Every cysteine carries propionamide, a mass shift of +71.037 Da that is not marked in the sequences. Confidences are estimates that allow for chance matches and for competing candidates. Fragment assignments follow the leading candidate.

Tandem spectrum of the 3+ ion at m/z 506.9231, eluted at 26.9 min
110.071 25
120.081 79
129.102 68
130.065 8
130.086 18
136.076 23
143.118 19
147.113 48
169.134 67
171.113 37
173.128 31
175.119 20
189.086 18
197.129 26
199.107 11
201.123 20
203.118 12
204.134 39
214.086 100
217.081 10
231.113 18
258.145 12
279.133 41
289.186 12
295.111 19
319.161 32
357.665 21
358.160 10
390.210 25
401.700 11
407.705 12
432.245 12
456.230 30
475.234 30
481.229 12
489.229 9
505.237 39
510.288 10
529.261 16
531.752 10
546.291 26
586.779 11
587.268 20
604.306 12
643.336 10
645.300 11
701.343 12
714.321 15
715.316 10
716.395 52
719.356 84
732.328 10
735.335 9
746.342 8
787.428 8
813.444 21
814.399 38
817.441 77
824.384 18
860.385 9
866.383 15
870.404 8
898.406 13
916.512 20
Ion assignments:
y(1)-H2O+ 129.102
y(1)-NH3+ 130.086
y(1)+ 147.113
b(2)-NH3+ 199.107
y(2)-NH3+ 201.123
y(3)+ 289.186
b(6)-H2O++ 357.665
b(6)-NH3++ 358.160
y(5)-NH3+ 529.261
y(5)+ 546.291
b(5)+ 645.300
b(6)-H2O+ 714.321
b(6)-NH3+ 715.316
y(7)+ 716.395
b(6)+ 732.328
y(8)+ 787.428
b(8)+ 860.385
Best match: KSEWNSAGIQEAAK
Assignment confidence: 99%
Could also be: none in contention
PTMs: none; Monoisotopic mass: 1517.7474 Da; Explained intensity: 23%; Source protein: Deoxynucleoside triphosphate triphosphohydrolase SAMHD1 (SAMHD1, A0AAA9TMF7); Protein's organism: Bos taurus; Observed mass: 1517.747 Da; Stretches of unproven order: K1-N5, Q10-E11
Probably mixed in: ESIQTHGYVDASGR/3 at m/z 507.24, with y(1)+ 175.119, b(2)+ 217.081, y(4)+ 390.210, y(5)+ 505.237, y(6)+ 604.306, y(8)+ 824.384

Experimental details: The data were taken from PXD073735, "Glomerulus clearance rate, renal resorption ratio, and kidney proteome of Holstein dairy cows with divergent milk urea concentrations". The sample was obtained from Bos taurus. Conditions of this sample: strain: German Holstein; material: kidney cortex and medulla; medium: total mixed ration, 15% crude protein. Enzyme: trypsin. Spectrometer: Q Exactive HF.